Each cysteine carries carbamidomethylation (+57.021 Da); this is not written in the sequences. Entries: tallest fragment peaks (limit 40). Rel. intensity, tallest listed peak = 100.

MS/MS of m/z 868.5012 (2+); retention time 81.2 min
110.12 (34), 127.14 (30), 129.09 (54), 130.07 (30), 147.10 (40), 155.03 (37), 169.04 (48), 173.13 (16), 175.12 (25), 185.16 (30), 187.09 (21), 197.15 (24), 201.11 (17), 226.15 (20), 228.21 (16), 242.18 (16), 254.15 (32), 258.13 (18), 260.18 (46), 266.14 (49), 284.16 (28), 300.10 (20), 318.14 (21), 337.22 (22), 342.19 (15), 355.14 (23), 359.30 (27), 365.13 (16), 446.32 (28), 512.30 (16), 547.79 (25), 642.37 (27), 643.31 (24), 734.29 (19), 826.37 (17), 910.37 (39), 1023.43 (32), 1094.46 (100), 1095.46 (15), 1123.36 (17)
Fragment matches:
  147.10 y1 +K
  260.18 y2 +I
  359.30 y3 +V
  446.32 y4 +S
  642.37 y6 +PV
  826.37 y8 +IA
  910.37 b8
  1023.43 b9 +I
  512.30 b9²⁺
  1094.46 b10 +A
  547.79 b10²⁺
  129.09 y1-H2O
  242.18 y2-H2O
  342.19 y3-NH3
  197.15 a2
  1095.46 b10 M+1
Match: [-17.0265]-QLVSDRIDIAPVSVIK
Confidence: 90%
Other possibilities: none
Chemical formula: C78H134N20O24
Calculated mass: 1734.9880 Da
Precursor error: -0.1 ppm
Intensity explained: 46%
Bond coverage: 7 of 15

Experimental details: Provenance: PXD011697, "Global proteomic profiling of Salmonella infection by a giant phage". The sample originates from Salmonella phage SPN3US. The study asks whether mass spectrometry can characterise the proteome of the giant Salmonella phage SPN3US during liquid infection of Salmonella Typhimurium. Cultures were infected with phage or mock-infected with buffer and sampled at several time points after infection. Whole-cell proteins were separated by SDS-PAGE and each lane was cut into slices for LC-MS/MS. The sample: material: cells; medium: M9CA medium with glucose. Enzyme used for proteolysis: trypsin. Recorded on Orbitrap Fusion Lumos. Fragment tolerance: 0.5 m/z.